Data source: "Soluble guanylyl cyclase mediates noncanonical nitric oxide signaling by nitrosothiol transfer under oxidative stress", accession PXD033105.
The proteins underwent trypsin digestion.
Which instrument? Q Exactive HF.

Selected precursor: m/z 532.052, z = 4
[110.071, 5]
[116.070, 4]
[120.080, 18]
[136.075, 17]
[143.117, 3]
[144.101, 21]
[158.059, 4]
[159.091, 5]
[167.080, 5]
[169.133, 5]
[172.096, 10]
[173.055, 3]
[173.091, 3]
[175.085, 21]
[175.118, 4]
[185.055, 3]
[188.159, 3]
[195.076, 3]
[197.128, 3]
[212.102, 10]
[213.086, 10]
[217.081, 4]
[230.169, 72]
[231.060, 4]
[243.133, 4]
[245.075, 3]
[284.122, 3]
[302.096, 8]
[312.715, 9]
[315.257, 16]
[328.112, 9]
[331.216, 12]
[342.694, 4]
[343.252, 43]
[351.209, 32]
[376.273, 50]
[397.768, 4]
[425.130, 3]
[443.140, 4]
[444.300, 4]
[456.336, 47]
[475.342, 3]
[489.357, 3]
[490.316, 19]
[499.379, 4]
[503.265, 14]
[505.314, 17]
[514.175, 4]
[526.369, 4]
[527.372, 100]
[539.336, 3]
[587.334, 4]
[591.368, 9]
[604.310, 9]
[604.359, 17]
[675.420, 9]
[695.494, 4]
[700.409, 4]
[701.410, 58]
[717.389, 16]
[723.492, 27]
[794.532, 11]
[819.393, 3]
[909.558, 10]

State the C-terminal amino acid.
K = lysine.

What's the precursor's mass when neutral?
2124.179 Da = 4 × (m/z − 1.00728).

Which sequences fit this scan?
[TMT6plex]-LIAPVADDETAVPNNK[TMT6plex] (confidence 99%)

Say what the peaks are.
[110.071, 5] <none>
[116.070, 4] <none>
[120.080, 18] <none>
[136.075, 17] <none>
[143.117, 3] <none>
[144.101, 21] <none>
[158.059, 4] <none>
[159.091, 5] <none>
[167.080, 5] <none>
[169.133, 5] <internal PV-CO>
[172.096, 10] <none>
[173.055, 3] <none>
[173.091, 3] <internal TA>
[175.085, 21] <none>
[175.118, 4] <none>
[185.055, 3] <none>
[188.159, 3] <none>
[195.076, 3] <none>
[197.128, 3] <internal PV>
[212.102, 10] <internal PN>
[213.086, 10] <none>
[217.081, 4] <internal DE-CO>
[230.169, 72] <tag ion>
[231.060, 4] <internal DD>
[243.133, 4] <none>
[245.075, 3] <internal DE>
[284.122, 3] <none>
[302.096, 8] <internal ADD>
[312.715, 9] <none>
[315.257, 16] <a1>
[328.112, 9] <none>
[331.216, 12] <none>
[342.694, 4] <y4-NH3²⁺>
[343.252, 43] <b1>
[351.209, 32] <y4²⁺>
[376.273, 50] <y1>
[397.768, 4] <none>
[425.130, 3] <none>
[443.140, 4] <none>
[444.300, 4] <none>
[456.336, 47] <b2>
[475.342, 3] <none>
[489.357, 3] <none>
[490.316, 19] <y2>
[499.379, 4] <a3>
[503.265, 14] <none>
[505.314, 17] <none>
[514.175, 4] <none>
[526.369, 4] <none>
[527.372, 100] <b3>
[539.336, 3] <none>
[587.334, 4] <y3-NH3>
[591.368, 9] <none>
[604.310, 9] <none>
[604.359, 17] <y3>
[675.420, 9] <none>
[695.494, 4] <a5>
[700.409, 4] <none>
[701.410, 58] <y4>
[717.389, 16] <none>
[723.492, 27] <b5>
[794.532, 11] <b6>
[819.393, 3] <none>
[909.558, 10] <b7>

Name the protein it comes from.
L-lactate dehydrogenase B chain (Ldhb, P42123, Rattus norvegicus), residues 8 to 23.

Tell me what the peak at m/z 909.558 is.
m/z 909.558 corresponds to b7, i.e. the first 7 residues (LIAPVAD), charge 1+.